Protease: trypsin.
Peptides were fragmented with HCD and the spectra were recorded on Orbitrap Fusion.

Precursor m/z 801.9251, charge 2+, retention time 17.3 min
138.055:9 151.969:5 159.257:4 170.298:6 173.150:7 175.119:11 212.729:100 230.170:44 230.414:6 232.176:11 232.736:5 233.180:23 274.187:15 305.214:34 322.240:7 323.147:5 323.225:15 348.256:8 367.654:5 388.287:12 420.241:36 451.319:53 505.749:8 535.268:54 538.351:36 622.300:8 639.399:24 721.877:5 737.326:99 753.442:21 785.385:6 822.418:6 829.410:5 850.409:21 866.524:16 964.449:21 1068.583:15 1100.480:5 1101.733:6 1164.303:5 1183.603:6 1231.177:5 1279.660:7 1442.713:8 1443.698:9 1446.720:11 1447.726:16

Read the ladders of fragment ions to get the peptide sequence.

For the precursor at m/z 801.9251 in charge state 2+, the neutral mass is 1601.836 Da.

y ions: C-terminus first, starting mass water plus a proton (19.018):
y1 451.319: +432.301 = K(+304.21)
y2 538.351: +87.032 = S
y3 639.399: +101.048 = T
y4 753.442: +114.043 = N
y5 866.524: +113.082 = L/I
y7 1068.583: +202.059 = a mass that would fit A + M, or D + S
y8 1183.603: +115.020 = D
Subtracting the last y ion from MH+: 419.24 = D with the terminal +304.21

For the b series, read from the N-terminus and start from a proton (1.007):
b1 420.241: +419.234 = D with the terminal +304.21
b2 535.268: +115.027 = D
b3 622.300: +87.032 = S
b4 737.326: +115.026 = D
b5 850.409: +113.083 = L/I
b6 964.449: +114.040 = N
From the last b ion to the whole peptide (MH+ - H2O): 620.38 = a gap that this step does not resolve

Matched to [TMTpro]-DDSDINTSK[TMTpro], 1601.839 Da calc. The steps do not tell L from I, so the letters chosen there are not shown by the ladders.

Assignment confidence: 99%
Interpreted peaks: 451.319 -> y1, 538.351 -> y2, 639.399 -> y3, 753.442 -> y4, 866.524 -> y5, 1068.583 -> y7, 1183.603 -> y8, 420.241 -> b1, 535.268 -> b2, 622.300 -> b3, 737.326 -> b4, 850.409 -> b5, 964.449 -> b6, 822.418 -> a5, 305.214 -> tag ion